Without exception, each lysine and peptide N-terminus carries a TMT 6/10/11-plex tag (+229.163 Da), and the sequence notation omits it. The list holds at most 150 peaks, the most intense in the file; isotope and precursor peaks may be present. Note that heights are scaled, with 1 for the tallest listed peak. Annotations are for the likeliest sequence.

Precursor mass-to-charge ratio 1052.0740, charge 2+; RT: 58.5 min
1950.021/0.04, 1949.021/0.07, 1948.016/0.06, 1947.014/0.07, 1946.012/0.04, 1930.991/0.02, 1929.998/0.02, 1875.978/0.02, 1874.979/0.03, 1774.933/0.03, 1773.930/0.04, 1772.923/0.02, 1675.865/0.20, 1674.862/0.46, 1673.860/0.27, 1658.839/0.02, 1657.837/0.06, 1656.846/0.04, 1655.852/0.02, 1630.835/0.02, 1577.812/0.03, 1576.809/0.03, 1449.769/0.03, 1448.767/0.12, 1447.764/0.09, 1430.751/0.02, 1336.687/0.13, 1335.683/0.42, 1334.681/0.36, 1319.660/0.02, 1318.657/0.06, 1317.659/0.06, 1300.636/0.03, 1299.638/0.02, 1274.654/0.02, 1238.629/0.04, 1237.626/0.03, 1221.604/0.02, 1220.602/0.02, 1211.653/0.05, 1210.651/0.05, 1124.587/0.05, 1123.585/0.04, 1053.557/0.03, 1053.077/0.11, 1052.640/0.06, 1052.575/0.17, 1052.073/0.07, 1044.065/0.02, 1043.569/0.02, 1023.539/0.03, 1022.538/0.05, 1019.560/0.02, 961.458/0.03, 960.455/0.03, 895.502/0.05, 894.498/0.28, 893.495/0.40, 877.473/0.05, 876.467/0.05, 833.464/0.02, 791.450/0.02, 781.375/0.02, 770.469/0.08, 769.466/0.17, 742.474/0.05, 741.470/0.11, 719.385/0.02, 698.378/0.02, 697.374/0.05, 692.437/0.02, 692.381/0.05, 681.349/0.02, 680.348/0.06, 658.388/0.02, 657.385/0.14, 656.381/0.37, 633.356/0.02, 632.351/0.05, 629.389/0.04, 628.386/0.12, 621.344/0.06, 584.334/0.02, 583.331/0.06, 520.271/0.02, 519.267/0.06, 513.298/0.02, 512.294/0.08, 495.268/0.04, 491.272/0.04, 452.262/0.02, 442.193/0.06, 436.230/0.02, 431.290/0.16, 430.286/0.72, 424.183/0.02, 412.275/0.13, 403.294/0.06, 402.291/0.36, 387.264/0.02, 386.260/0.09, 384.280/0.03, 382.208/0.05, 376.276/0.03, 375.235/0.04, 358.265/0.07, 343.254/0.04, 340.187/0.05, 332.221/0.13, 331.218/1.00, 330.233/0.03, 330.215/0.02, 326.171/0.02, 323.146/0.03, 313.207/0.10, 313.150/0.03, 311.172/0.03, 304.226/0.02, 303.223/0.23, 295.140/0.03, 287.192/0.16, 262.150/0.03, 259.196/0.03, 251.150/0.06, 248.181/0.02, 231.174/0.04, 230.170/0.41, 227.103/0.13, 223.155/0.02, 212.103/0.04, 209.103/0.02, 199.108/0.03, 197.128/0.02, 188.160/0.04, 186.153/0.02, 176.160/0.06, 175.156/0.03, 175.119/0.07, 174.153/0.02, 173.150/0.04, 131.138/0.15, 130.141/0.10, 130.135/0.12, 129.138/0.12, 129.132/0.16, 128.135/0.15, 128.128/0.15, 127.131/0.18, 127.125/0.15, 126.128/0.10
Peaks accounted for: 175.119 -> y1 +R | 262.150 -> y2 +S | 375.235 -> y3 +L | 512.294 -> y4 +H | 583.331 -> y5 +A | 697.374 -> y6 +N | 893.495 -> y8 +PV | 1022.538 -> y9 +E | 1123.585 -> y10 +T | 1237.626 -> y11 +N | 1334.681 -> y12 +P | 1447.764 -> y13 +L | 1576.809 -> y14 +E | 1673.860 -> y15 +P | 1772.923 -> y16 +V | 331.218 -> b1 +T | 430.286 -> b2 +V | 656.381 -> b4 +PE | 769.466 -> b5 +L | 1210.651 -> b9 | 495.268 -> y4-NH3 | 680.348 -> y6-NH3 | 876.467 -> y8-NH3 | 1220.602 -> y11-NH3 | 1317.659 -> y12-NH3 | 1655.852 -> y15-H2O | 1656.846 -> y15-NH3 | 412.275 -> b2-H2O | 303.223 -> a1 | 402.291 -> a2 | 628.386 -> a4 | 741.470 -> a5 | 1043.569 -> precursor-NH3++ | 1052.073 -> precursor++ | 197.128 -> int VP | 199.108 -> int PE-CO | 209.103 -> int AH | 212.103 -> int PN | 223.155 -> int HL-CO | 227.103 -> int PE | 251.150 -> int HL | 295.140 -> int PNT-H2O | 311.172 -> int PVN | 313.150 -> int PNT | 323.146 -> int NAH | 326.171 -> int VPE | 340.187 -> int PEL | 382.208 -> int PVNA | 436.230 -> int NAHL | 442.193 -> int PNTE | 519.267 -> int PVNAH | 632.351 -> int PVNAHL | 230.170 -> cleaved tag | 126.128 -> reporter ion | 127.125 -> reporter ion | 127.131 -> reporter ion | 128.128 -> reporter ion | 128.135 -> reporter ion | 129.132 -> reporter ion | 129.138 -> reporter ion | 130.135 -> reporter ion | 130.141 -> reporter ion | 131.138 -> reporter ion | 231.174 -> cleaved tag M+1 | 304.226 -> a1 M+1 | 332.221 -> b1 M+1 | 403.294 -> a2 M+1 | 431.290 -> b2 M+1 | 513.298 -> y4 M+1 | 520.271 -> int PVNAH M+1 | 584.334 -> y5 M+1 | 629.389 -> a4 M+1 | 633.356 -> int PVNAHL M+1 | 657.385 -> b4 M+1 | 658.388 -> b4 M+2 | 681.349 -> y6-NH3 M+1 | 698.378 -> y6 M+1 | 742.474 -> a5 M+1 | 770.469 -> b5 M+1 | 877.473 -> y8-NH3 M+1 | 894.498 -> y8 M+1 | 895.502 -> y8 M+2 | 1023.539 -> y9 M+1 | 1044.065 -> precursor-NH3++ M+1 | 1052.575 -> precursor++ M+1 | 1053.077 -> precursor++ M+2 | 1124.587 -> y10 M+1 | 1211.653 -> b9 M+1 | 1221.604 -> y11-NH3 M+1 | 1238.629 -> y11 M+1 | 1318.657 -> y12-NH3 M+1 | 1319.660 -> y12-NH3 M+2 | 1335.683 -> y12 M+1 | 1336.687 -> y12 M+2 | 1448.767 -> y13 M+1 | 1449.769 -> y13 M+2 | 1577.812 -> y14 M+1 | 1657.837 -> y15-NH3 M+1 | 1658.839 -> y15-NH3 M+2 | 1674.862 -> y15 M+1 | 1675.865 -> y15 M+2 | 1773.930 -> y16 M+1 | 1774.933 -> y16 M+2
Interpretation: TVPELPNTEPVNAHLSR
Estimated probability: 99%
Molecular formula: C89[13C]4H152N25[15N]O29
Monoisotopic mass: 2102.1323 Da
Explained intensity: 86%
Bond coverage: 15 of 16
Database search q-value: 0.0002
Species: Drosophila melanogaster
Stretches of unproven order: P10-V11

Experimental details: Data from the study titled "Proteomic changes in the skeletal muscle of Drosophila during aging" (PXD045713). The material is from Drosophila melanogaster. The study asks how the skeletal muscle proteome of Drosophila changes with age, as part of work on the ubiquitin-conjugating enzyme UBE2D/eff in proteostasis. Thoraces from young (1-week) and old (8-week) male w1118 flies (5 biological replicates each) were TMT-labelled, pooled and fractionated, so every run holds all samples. Conditions of this sample: run type: fraction series; strain: w1118; material: thorax (skeletal muscle), male; mixed conditions: age 1 week and 8 weeks; fraction: 13. The protein sample was treated with trypsin for digestion. Fragment spectra were generated by HCD and measured on Orbitrap Fusion.